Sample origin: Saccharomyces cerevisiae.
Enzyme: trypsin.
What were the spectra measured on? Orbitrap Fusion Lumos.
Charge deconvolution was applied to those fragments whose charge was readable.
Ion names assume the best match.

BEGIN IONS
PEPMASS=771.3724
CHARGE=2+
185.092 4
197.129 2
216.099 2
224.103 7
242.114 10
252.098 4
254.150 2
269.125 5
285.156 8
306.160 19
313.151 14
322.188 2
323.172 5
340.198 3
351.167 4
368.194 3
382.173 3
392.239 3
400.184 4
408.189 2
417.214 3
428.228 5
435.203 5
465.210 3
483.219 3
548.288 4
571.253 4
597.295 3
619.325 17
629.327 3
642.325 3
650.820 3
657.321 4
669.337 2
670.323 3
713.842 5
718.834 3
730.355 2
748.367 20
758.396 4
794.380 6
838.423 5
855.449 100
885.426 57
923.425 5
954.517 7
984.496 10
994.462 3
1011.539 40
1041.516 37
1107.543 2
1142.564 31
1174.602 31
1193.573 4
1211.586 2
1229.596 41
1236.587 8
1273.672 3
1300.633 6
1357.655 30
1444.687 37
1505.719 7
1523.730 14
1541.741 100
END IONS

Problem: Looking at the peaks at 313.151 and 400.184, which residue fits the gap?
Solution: The residue matching the gap of 87.033 is serine (S), residue mass 87.032.

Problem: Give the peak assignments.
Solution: [(185.092, "b2"), (216.099, "internal SGA"), (224.103, "b3-H2O"), (242.114, "b3"), (285.156, "a4"), (306.160, "y2"), (313.151, "b4"), (382.173, "b5-H2O"), (400.184, "b5"), (435.203, "y3"), (483.219, "b6-H2O"), (548.288, "y4"), (619.325, "y5"), (629.327, "a8"), (650.820, "y12²⁺"), (657.321, "b8"), (670.323, "y13-H2O²⁺"), (713.842, "y14-H2O²⁺"), (730.355, "y6-H2O"), (748.367, "y6"), (794.380, "b9"), (885.426, "y7"), (923.425, "b10"), (984.496, "y8"), (994.462, "b11"), (1041.516, "y9"), (1107.543, "b12"), (1142.564, "y10"), (1211.586, "y11-H2O"), (1229.596, "y11"), (1236.587, "b13"), (1300.633, "y12"), (1357.655, "y13"), (1444.687, "y14"), (1541.741, "p")]

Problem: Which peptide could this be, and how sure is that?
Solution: PSGASTGVHEALEMR, probability 0.99

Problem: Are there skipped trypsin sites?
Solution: None.

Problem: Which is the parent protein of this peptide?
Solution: Enolase 1 (ENO1, P00924), residues 36 to 50; the same sequence is also encoded elsewhere (other genes: 1).

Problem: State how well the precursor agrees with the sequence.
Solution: With a calculated m/z of 771.3725, the error comes to -0.1 ppm.